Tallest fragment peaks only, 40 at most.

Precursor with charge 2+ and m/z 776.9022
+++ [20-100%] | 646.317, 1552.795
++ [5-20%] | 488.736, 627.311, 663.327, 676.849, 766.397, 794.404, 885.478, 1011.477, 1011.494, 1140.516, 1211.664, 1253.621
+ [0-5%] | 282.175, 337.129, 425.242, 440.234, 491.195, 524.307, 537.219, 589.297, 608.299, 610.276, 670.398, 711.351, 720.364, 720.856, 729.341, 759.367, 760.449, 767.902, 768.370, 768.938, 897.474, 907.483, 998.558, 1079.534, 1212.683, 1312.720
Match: LSVIEN[+0.9840]HLGDLEGR (prob. 95%)
Modified residues: deamidation on N6 | Chemical formula: C66H109N19O24 | Calculated mass: 1551.7893 Da | Mass error: +0.4 ppm | Backbone bonds with an ion: 9 of 13 | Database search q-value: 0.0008 | Taxon: Mus musculus | Observed mass: 1551.790 Da
Fragment assignments: 524.307: b5-H2O | 589.297: y5 | 627.311: y11²⁺ | 646.317: y6 | 676.849: y12²⁺ | 711.351: y13-H2O²⁺ | 720.364: y13²⁺ | 767.902: p-H2O²⁺ | 794.404: b7 | 907.483: b8 | 1011.477: y9 | 1079.534: b10 | 1140.516: y10 | 1253.621: y11 | 1552.795: p

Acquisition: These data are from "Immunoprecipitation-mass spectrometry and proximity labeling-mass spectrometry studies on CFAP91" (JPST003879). The sample derives from Mus musculus. The study asks which proteins interact with or lie close to the radial spoke 3 protein CFAP91 in mouse testis and sperm. Testis lysates from wild-type mice and from Cfap91 knockout mice rescued with a CFAP91-BioID2-3xFLAG transgene were immunoprecipitated with anti-FLAG. Sperm from the same genotypes were biotin-labelled and streptavidin pull-downs were analysed by LC-MS/MS. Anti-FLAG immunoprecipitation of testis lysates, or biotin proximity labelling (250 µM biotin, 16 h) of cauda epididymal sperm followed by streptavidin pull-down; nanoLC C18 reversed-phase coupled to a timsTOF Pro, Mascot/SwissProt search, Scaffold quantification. Sample details: method: nanoLC-MS/MS, timsTOF Pro. Proteins were digested with trypsin.